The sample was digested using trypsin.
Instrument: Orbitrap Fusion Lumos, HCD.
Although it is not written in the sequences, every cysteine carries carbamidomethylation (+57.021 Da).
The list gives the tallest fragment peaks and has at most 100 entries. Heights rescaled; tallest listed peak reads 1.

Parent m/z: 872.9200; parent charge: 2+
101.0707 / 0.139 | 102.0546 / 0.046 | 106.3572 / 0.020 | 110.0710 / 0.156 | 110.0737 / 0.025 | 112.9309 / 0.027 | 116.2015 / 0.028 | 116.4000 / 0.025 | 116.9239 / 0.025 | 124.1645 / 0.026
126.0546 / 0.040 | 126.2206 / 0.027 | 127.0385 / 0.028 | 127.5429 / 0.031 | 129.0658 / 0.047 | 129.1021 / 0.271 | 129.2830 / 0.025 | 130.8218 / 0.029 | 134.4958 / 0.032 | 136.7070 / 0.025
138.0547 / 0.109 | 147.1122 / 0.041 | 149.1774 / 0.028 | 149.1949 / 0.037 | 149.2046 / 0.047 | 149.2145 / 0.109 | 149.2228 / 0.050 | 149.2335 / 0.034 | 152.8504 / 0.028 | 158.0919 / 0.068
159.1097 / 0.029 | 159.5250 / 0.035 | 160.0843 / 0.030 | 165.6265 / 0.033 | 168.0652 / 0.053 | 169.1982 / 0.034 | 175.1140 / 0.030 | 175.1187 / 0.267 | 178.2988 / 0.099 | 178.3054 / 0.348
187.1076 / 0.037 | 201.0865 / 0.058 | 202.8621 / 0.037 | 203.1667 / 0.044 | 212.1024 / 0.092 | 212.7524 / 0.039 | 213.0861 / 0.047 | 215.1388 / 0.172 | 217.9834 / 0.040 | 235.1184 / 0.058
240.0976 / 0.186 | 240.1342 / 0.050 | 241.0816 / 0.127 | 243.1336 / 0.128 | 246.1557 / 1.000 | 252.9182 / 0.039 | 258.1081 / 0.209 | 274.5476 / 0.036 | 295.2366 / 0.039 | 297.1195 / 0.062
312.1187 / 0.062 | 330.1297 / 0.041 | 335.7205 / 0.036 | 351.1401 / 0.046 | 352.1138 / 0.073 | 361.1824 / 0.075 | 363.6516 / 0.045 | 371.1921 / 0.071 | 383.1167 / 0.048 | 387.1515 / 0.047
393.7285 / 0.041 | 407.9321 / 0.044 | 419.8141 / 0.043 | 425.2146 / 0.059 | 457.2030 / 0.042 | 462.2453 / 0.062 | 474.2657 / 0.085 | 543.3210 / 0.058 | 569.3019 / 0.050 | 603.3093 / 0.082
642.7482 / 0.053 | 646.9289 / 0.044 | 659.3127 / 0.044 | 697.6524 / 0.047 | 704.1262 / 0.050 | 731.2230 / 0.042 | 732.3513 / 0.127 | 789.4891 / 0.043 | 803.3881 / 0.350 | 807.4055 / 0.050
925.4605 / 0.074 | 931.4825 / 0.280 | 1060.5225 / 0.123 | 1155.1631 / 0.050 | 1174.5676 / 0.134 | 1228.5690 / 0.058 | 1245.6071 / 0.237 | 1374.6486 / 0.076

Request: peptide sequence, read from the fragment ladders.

In neutral form, the 2+ precursor at m/z 872.9200 has a mass of 1743.825 Da.

y series | from C-terminus | start H2O + H+ (19.018):
y1 175.1187: +156.1009 = R
y2 246.1557: +71.0370 = A
y3 361.1824: +115.0267 = D
y4 474.2657: +113.0833 = L/I
y5 603.3093: +129.0436 = E
y6 732.3513: +129.0420 = E
y7 803.3881: +71.0368 = A
y8 931.4825: +128.0944 = K
y9 1060.5225: +129.0400 = E
y10 1174.5676: +114.0451 = N
y11 1245.6071: +71.0395 = A
y12 1374.6486: +129.0415 = E
Between the last y ion and the whole peptide (MH+): 370.18 = an unread stretch

b fragments, read from the N-terminus, starting with one proton (1.007):
b2 243.1336: +242.1263 = a gap consistent with E + L/I, or K + N
b3 371.1921: +128.0585 = Q

Partial sequence: [gap 242.1263]QEANEKAEELDAR. L is written for L/I.

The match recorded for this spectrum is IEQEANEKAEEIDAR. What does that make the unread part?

Gap 242.1263 -> IE (242.127)
Its calculated mass is 1743.828 Da, and the precursor gives 1743.825.

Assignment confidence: 0.99
Peak assignments: 101.0707 is imm. Q | 102.0546 is imm. E | 158.0919 is y1-NH3 | 175.1187 is y1 | 201.0865 is EA internal | 215.1388 is a2 | 240.0976 is EQ-H2O internal | 243.1336 is b2 | 246.1557 is y2 | 258.1081 is EQ internal | 312.1187 is AEE-H2O internal | 330.1297 is AEE internal | 361.1824 is y3 | 371.1921 is b3 | 387.1515 is EQE internal | 474.2657 is y4 | 603.3093 is y5 | 732.3513 is y6 | 803.3881 is y7 | 931.4825 is y8 | 1060.5225 is y9 | 1174.5676 is y10 | 1228.5690 is y11-NH3 | 1245.6071 is y11 | 1374.6486 is y12